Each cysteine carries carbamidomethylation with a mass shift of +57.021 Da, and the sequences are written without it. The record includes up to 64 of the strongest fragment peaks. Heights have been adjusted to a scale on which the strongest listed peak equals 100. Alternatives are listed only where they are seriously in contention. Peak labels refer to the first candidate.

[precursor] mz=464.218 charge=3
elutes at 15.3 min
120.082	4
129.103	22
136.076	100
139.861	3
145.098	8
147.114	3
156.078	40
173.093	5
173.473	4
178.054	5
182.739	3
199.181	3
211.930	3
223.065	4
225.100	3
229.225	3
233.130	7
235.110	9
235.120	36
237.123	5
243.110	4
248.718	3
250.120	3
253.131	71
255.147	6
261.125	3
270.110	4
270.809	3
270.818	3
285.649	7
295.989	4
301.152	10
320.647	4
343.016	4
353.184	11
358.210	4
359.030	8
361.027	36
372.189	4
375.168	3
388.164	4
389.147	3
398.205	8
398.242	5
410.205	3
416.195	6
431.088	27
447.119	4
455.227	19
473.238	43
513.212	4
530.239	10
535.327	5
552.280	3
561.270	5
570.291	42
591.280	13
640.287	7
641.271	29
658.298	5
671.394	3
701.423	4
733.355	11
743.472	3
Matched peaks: 156.078 -> y1 +H, 253.131 -> y2 +P, 416.195 -> y3 +Y, 530.239 -> y4 +N, 658.298 -> y5 +Q, 173.093 -> b2 +TA, 358.210 -> b4 +KG, 473.238 -> b5 +D, 237.123 -> b5(2+), 570.291 -> b6 +P, 285.649 -> b6(2+), 733.355 -> b7 +Y, 235.120 -> y2-H2O, 513.212 -> y4-NH3, 641.271 -> y5-NH3, 455.227 -> b5-H2O, 552.280 -> b6-H2O, 145.098 -> a2, 233.130 -> PY-CO internal, 243.110 -> QN internal, 261.125 -> PY internal, 270.110 -> GDP internal, 301.152 -> KGD internal, 372.189 -> AKGD internal, 375.168 -> NYP internal, 398.205 -> KGDP internal, 136.076 -> immonium Y
Sequence: TAKGDPYQNYPH
Assignment confidence: high
Competing matches: none close
Modifications: none; Chemical formula: C62H87N17O20; Monoisotopic mass: 1389.6313 Da; Intensity explained: 67%; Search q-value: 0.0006; Protein match: Hydrazine synthase subunit alpha (kuste2861, Q1Q0T2); Organism: Kuenenia stuttgartiensis; Observed mass: 1389.632 Da; Peptide ends: one end was not made by the enzyme; Residues whose order the peaks leave open: T1-A2, K3-G4

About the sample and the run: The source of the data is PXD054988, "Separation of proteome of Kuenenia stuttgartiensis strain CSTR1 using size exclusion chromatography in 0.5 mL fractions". The sample under study is from Candidatus Kuenenia stuttgartensis. Recorded for this sample: run type: fraction series; strain: CSTR1; material: cell extract; extract: size exclusion fraction F17 (0.5 mL); fraction: F17. Enzyme: trypsin. Acquisition: HCD on Orbitrap Fusion.